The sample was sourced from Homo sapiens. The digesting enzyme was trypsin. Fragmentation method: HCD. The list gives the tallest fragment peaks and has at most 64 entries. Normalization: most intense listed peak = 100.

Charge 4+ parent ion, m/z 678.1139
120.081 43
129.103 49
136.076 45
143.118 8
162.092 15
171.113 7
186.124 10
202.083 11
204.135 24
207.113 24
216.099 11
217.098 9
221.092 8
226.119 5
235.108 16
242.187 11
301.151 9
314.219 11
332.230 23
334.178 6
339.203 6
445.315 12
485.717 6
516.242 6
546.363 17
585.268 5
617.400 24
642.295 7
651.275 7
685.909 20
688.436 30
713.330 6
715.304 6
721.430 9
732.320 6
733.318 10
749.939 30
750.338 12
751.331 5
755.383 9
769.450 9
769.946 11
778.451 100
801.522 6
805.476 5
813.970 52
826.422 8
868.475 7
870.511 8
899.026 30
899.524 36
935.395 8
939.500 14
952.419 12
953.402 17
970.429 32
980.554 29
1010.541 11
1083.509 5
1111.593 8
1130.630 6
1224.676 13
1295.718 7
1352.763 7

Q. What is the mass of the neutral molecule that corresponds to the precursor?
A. 2708.426 Da = 4 × (m/z − 1.00728).

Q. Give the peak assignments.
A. y17 2+ at 778.451; y18 2+ at 813.970; y1-H2O at 129.103; imm. Y at 136.076; imm. F at 120.081; y20 2+ 13C at 899.524; b9 at 970.429; y16 2+ at 749.939; y20 2+ at 899.026; y7 at 688.436; y21 2+ at 980.554; y2 at 204.135; a2 at 207.113; y6 at 617.400; y3 at 332.230; y14 2+ at 685.909; b9-NH3 at 953.402; y5 at 546.363; b2 at 235.108; y4 at 445.315; b7 at 750.338; b9-H2O at 952.419; internal SQ at 216.099; y3-H2O at 314.219; internal SN at 202.083; y17-H2O 2+ 13C at 769.946; internal LK at 242.187; b7-NH3 at 733.318; y2-H2O at 186.124; y15 2+ at 721.430; y17-H2O 2+ at 769.450; internal SNV at 301.151; b2-H2O at 217.098; y19 2+ at 870.511; internal YG at 221.092; internal GL-CO at 143.118; b6 at 651.275; internal GL at 171.113; y24 2+ at 1130.630; internal YGL at 334.178; y8 at 801.522; b10 at 1083.509

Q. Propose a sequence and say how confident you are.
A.
#1 FSSQSNVYGLAGGAGGRGELLAATLKGK, 0.99